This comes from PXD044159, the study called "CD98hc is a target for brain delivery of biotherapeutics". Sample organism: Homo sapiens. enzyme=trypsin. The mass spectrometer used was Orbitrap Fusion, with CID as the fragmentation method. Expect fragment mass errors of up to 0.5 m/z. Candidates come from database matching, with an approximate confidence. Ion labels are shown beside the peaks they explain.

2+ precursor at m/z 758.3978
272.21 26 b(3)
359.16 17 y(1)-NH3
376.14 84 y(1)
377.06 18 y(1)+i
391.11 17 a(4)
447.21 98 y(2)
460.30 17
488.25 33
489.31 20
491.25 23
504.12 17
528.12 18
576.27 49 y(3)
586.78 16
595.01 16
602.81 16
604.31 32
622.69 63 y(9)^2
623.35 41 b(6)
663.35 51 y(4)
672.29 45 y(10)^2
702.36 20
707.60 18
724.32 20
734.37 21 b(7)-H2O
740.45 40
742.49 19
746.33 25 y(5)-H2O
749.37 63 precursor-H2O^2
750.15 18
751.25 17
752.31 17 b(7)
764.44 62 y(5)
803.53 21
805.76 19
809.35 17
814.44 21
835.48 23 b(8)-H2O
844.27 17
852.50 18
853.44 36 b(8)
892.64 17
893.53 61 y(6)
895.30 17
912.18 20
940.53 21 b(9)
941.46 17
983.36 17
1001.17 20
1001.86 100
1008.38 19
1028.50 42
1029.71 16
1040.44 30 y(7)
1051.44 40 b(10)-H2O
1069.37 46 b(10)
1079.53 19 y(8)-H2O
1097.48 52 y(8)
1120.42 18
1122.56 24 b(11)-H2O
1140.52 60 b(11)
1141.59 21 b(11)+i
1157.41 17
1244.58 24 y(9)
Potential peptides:
* TAVFGFETSEAK[TMT6plex] (prob. 0.99)
PTMs: a TMT 6/10/11-plex tag on K12 | Calculated monoisotopic mass: 1514.7820 Da | Share of listed intensity explained: 59% | Bonds covered: 10 of 11 | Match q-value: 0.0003 | Protein: Major vault protein (MVP, Q14764) | Residues: 601-612 | Stretches of unproven order: T1-A2